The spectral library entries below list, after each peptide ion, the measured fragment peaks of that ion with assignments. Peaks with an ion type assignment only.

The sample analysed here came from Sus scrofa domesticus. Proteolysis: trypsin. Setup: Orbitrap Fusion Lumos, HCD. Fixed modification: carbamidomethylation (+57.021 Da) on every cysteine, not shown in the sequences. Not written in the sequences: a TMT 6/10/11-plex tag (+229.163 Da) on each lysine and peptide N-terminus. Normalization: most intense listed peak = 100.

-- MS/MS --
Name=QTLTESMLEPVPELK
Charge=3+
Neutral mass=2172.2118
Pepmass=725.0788
(1262.651 8) (b9)
(1133.604 6) (b8)
(1020.523 18) (b7)
(1002.513 11) (b7-H2O)
(992.528 7) (a7)
(911.575 12) (y6)
(889.482 44) (b6)
(871.472 28) (b6-H2O)
(802.451 23) (b5)
(801.431 17) (y12 2+)
(715.455 66) (y4)
(673.408 13) (b4)
(655.397 4) (b4-H2O)
(618.403 19) (y3)
(600.392 7) (y3-H2O)
(572.361 17) (b3)
(489.360 37) (y2)
(459.277 11) (b2)
(376.276 66) (y1)
(358.230 18) (b1)
(230.170 100) (intact tag)
ID confidence: very high, 99%